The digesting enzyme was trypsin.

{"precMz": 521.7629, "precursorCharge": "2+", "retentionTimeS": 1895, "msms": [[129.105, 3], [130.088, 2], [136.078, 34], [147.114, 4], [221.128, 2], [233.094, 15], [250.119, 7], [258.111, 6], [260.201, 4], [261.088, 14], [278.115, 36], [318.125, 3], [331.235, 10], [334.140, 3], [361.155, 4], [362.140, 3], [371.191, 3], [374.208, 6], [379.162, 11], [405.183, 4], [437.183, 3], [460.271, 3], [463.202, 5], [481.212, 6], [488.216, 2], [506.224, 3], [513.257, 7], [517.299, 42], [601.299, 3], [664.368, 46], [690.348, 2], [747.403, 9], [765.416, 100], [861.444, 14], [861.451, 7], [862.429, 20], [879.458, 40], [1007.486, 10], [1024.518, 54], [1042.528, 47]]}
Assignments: {"y1": 147.114, "y2": 260.201, "y3": 331.235, "y5": 517.299, "y6": 664.368, "y7": 765.416, "y8": 879.458, "b2": 278.115, "b3": 379.162, "y1-NH3": 130.088, "y7-H2O": 747.403, "y7-H2O++": 374.208, "y8-H2O": 861.444, "y8-NH3": 862.429, "b2-NH3": 261.088, "b3-H2O": 361.155, "b3-NH3": 362.140, "a2": 250.119, "precursor-NH3++": 513.257, "precursor": 1042.528, "int(GEA)": 258.111, "int(FGE)": 334.140, "int(GEAL)": 371.191, "immonium Y": 136.078}
Proposed sequence: YNTFGEALK
Probability: 0.99
Elemental formula: C48H71N11O15
Error: -1.8 ppm
Bond coverage: 7 of 8
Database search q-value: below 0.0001
Measured neutral mass: 1041.511 Da